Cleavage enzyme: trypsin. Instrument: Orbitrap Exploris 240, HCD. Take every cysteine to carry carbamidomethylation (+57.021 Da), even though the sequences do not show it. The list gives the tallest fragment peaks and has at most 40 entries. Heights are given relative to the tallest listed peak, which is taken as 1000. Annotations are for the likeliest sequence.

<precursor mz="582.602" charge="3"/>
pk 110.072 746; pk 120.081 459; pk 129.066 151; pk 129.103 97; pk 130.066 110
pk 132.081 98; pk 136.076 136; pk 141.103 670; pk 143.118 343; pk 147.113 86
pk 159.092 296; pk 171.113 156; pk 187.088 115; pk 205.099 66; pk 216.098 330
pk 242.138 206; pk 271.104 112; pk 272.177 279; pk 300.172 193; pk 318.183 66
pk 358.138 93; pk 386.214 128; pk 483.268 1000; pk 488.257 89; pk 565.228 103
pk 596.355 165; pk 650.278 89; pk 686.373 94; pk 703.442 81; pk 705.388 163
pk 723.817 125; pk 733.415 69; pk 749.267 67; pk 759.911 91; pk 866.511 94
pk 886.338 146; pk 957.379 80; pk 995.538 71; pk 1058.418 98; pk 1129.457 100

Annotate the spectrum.
271.104 y2 +HD, 358.138 y3 +S, 749.267 y6 +DFE, 886.338 y7 +H, 957.379 y8 +A, 1058.418 y9 +T, 1129.457 y10 +A, 565.228 y10^2, 650.278 y12^2 +GI, 723.817 y13^2 +F, 300.172 b2 +IW, 272.177 a2, 318.183 FGI internal, 110.072 imm. H, 120.081 imm. F, 159.092 imm. W

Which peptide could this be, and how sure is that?
1. IWFGIATAHDFESHD, near certain